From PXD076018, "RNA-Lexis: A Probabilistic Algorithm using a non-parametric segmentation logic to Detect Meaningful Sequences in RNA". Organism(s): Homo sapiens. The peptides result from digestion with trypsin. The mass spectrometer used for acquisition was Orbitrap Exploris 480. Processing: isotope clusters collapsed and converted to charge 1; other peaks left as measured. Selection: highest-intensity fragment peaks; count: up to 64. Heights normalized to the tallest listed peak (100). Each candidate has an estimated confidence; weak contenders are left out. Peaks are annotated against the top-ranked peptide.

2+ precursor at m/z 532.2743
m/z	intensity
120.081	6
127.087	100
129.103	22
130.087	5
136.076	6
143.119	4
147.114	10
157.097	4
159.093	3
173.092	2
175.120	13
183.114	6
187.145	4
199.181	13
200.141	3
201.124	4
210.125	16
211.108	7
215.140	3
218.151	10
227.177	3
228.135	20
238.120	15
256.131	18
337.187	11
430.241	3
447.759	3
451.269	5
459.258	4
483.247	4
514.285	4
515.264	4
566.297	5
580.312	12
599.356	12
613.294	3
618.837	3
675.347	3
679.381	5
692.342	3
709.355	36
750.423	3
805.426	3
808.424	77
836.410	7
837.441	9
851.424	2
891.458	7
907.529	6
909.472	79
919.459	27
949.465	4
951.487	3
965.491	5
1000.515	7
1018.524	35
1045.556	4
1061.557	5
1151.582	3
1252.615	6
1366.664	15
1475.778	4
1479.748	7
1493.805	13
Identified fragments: 127.087 (a1), 136.076 (imm(Y)), 175.120 (y1), 183.114 (internal TV-H2O), 201.124 (internal TV), 228.135 (a2), 238.120 (b2-H2O), 256.131 (b2), 337.187 (b3-H2O), 451.269 (y3), 580.312 (y4), 709.355 (y5), 808.424 (y6), 891.458 (y7-H2O), 909.472 (y7)
Leading candidate: [+57.0215]-PTVEELYR, 75%; or another sequence or form, 25%